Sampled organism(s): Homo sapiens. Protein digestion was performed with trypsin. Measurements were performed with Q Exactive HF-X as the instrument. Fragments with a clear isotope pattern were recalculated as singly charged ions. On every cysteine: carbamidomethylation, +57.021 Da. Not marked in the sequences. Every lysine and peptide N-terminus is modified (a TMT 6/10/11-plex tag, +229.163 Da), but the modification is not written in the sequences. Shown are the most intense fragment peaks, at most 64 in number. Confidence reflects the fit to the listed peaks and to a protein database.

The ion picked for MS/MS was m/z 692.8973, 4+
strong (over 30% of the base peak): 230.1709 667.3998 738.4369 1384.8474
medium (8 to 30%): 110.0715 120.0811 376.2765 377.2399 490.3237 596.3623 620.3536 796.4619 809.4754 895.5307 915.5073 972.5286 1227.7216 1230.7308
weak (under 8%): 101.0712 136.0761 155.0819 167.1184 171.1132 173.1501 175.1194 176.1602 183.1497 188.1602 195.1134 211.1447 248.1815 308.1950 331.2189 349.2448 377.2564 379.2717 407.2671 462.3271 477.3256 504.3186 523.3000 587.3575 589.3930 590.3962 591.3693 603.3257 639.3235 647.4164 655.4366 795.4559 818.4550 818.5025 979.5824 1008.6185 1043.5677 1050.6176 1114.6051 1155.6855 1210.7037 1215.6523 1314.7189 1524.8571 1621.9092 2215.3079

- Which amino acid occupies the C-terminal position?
  R = arginine.

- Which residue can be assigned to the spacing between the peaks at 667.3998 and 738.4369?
  The spacing comes out at 71.0371. That corresponds to alanine (A), residue mass 71.0371.

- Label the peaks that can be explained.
  * 175.1194 = y1+
* 523.3000 = y5+
* 620.3536 = y6+
* 818.4550 = y8+
* 915.5073 = y9+
* 972.5286 = y10+
* 1043.5677 = y11+
* 1114.6051 = y12+
* 1215.6523 = y13+
* 1314.7189 = y14+
* 1524.8571 = y16+
* 1621.9092 = y17+
* 331.2189 = b1+
* 596.3623 = b4+
* 667.3998 = b5+
* 738.4369 = b6+
* 809.4754 = b7+
* 979.5824 = b9+
* 1050.6176 = b10+
* 603.3257 = y6-NH3+
* 308.1950 = internal PPL
* 407.2671 = internal PPLV
* 504.3186 = internal PPPLV
* 230.1709 = intact tag

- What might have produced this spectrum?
  - TPPAAAALGAPPPLVTAAGPPTPPGPPR 99%

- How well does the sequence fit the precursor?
  We calculate m/z 692.8970, so the error is +0.5 ppm.

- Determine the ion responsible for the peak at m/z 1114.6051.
  Ion y12+ is the peak at m/z 1114.6051: the last 12 residues (AAGPPTPPGPPR), charge 1+.

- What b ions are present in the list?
  b1, b4, b5, b6, b7, b9 and b10.

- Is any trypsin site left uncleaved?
  Count: 0.